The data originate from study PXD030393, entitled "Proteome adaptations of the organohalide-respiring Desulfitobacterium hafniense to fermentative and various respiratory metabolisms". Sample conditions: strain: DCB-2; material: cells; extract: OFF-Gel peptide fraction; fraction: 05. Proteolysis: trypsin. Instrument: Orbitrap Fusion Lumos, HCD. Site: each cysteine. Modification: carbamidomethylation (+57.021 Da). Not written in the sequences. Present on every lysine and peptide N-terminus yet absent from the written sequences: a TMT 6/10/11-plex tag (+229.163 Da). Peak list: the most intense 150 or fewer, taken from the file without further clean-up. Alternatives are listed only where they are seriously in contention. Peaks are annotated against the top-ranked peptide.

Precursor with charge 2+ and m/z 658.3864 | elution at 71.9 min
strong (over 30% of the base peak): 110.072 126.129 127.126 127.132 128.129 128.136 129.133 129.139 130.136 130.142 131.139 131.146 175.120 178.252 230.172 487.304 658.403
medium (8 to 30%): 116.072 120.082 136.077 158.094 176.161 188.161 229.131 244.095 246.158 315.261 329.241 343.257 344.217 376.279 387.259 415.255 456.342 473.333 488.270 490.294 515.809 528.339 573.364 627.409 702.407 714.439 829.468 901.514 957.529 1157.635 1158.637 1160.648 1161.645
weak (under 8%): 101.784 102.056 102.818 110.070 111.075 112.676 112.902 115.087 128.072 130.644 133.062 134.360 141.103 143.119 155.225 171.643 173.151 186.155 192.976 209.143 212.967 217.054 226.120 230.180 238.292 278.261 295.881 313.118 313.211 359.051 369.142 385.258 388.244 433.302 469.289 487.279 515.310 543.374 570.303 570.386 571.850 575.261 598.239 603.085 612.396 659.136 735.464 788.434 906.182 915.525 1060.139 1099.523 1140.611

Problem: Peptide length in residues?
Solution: Its length is 10 residues.

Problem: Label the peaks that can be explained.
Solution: 230.172 [whole tag] | 131.139 [tag reporter] | 130.142 [tag reporter] | 127.126 [tag reporter] | 129.133 [tag reporter] | 129.139 [tag reporter] | 130.136 [tag reporter] | 131.146 [tag reporter] | 128.129 [tag reporter] | 127.132 [tag reporter] | 126.129 [tag reporter] | 128.136 [tag reporter] | 175.120 [y1] | 487.304 [y4] | 528.339 [b3] | 415.255 [b2] | 344.217 [b1] | 158.094 [y1-NH3] | 829.468 [b6] | 627.409 [b4] | 714.439 [b5] | 957.529 [b7] | 387.259 [a2] | 901.514 [y8] | 229.131 [y2-NH3] | 246.158 [y2] | 469.289 [y4-H2O] | 788.434 [y7]

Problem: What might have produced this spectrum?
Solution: NALVSDQLAR
Estimated confidence: near certain, 99%

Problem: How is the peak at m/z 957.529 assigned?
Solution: It is b7 at m/z 957.529: the first 7 residues (NALVSDQ), charge 1+.